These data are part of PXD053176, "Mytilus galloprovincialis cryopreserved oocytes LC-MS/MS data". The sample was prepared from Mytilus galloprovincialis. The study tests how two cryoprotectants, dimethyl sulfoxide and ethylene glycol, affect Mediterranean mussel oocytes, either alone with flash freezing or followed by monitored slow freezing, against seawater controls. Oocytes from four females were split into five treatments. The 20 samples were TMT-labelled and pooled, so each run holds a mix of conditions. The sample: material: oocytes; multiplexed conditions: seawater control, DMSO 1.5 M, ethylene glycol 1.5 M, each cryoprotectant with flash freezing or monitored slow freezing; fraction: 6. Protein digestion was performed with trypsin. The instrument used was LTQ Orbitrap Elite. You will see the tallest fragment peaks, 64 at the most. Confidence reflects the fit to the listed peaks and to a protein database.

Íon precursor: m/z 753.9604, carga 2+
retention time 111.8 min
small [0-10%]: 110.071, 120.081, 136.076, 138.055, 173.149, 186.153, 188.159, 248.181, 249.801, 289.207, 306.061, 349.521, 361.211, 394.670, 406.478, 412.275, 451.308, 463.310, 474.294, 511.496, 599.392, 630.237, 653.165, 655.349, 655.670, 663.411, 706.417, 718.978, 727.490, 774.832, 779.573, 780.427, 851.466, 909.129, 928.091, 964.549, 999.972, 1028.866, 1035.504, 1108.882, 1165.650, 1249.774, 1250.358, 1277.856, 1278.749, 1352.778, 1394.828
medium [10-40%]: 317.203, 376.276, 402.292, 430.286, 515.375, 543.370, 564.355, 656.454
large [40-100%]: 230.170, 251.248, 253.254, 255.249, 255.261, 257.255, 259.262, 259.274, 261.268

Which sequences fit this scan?
[TMT6plex]-SLILATDTSK[TMT6plex], firm

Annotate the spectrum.
tag ion 230.170; a1 289.207; b1 317.203; y1 376.276; a2 402.292; b2-H2O 412.275; b2 430.286; y2 463.310; a3 515.375; b3 543.370; y3 564.355; b4 656.454; b5 727.490; y5 780.427; y6 851.466; y7 964.549

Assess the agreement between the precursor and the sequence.
Calculation gives m/z 753.9608, hence an error of -0.5 ppm.

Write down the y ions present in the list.
y1, y2, y3, y5, y6 and y7.

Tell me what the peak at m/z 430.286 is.
The peak at m/z 430.286 is the ion b2, which here means the first 2 residues (SL), charge 1+.

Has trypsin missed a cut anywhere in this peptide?
Missed sites: 0.